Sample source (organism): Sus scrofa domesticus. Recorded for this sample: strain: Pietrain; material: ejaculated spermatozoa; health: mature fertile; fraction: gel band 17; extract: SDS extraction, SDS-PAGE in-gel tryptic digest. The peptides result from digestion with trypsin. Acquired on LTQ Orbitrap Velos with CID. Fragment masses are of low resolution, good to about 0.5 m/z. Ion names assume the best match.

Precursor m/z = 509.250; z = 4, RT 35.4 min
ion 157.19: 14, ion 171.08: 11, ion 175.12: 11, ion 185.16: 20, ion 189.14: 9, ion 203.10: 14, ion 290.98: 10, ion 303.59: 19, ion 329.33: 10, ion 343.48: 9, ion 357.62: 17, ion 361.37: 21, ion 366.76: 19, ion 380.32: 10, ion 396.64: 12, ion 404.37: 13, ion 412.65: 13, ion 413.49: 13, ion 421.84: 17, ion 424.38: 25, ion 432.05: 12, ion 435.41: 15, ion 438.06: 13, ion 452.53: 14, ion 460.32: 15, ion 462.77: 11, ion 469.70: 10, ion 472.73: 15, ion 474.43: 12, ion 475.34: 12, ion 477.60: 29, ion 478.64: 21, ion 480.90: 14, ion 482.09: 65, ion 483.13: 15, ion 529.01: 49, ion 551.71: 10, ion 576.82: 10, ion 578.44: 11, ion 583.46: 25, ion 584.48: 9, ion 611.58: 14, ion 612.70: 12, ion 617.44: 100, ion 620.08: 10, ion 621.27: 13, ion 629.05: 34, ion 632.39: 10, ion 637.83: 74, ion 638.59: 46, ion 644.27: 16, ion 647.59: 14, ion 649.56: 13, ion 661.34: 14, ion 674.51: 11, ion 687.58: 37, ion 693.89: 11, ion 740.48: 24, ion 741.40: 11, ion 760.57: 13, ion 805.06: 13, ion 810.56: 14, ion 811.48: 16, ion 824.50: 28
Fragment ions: {"y(4)": 438.06, "y(9)++": 529.01, "y(10)++": 637.83, "y(11)++": 687.58, "y(15)+++": 617.44, "b(2)": 185.16, "y(10)-H2O++": 629.05, "b(6)-NH3": 644.27, "a(2)": 157.19, "b(6) or b(11)++": 661.34, "y(13)++ or y(7)-H2O": 824.50}
Shortlist:
- ALTTNC[Carbamidomethyl]VW[Dioxidation]TIEM[Oxidation]KPGHK 0.75
- ALTTNC[Carbamidomethyl]VW[Dioxidation]TIEMKP[Oxidation]GHK 0.10
Measured neutral mass: 2032.971 Da